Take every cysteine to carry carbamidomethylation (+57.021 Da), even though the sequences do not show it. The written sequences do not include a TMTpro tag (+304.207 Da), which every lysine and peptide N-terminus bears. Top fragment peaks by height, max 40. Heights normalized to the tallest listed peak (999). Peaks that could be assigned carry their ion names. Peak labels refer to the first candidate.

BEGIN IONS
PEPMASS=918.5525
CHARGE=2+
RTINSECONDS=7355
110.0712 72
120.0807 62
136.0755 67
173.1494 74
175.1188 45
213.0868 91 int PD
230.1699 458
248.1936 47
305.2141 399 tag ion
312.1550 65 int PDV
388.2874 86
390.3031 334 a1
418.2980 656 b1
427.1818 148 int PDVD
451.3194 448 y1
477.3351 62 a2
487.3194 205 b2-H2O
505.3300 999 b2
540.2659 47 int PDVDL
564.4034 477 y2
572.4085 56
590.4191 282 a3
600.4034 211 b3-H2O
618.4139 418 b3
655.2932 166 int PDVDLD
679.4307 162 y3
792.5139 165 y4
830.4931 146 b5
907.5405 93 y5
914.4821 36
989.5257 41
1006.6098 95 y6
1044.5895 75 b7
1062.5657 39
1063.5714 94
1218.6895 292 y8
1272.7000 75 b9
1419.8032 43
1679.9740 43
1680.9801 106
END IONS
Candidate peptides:
- ISIPDVDLDLK, confident
Theoretical neutral mass: 1835.0901 Da; Mass error: +0.2 ppm; Intensity explained: 82%; Backbone bonds with an ion: 9 of 10; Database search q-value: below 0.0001; Protein match: Neuroblast differentiation-associated protein AHNAK (AHNAK, Q09666); Location: 4849-4859; Species: Homo sapiens; Observed mass: 1835.090 Da

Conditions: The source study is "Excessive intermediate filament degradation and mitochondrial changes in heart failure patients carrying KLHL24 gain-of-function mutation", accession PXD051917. organism=Homo sapiens. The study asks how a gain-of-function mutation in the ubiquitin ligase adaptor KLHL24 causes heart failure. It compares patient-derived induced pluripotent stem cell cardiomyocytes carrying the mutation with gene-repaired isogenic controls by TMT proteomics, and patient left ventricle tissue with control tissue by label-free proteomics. Enzyme used for proteolysis: trypsin. Fragmentation was carried out by HCD, with Orbitrap Exploris 480 as the instrument.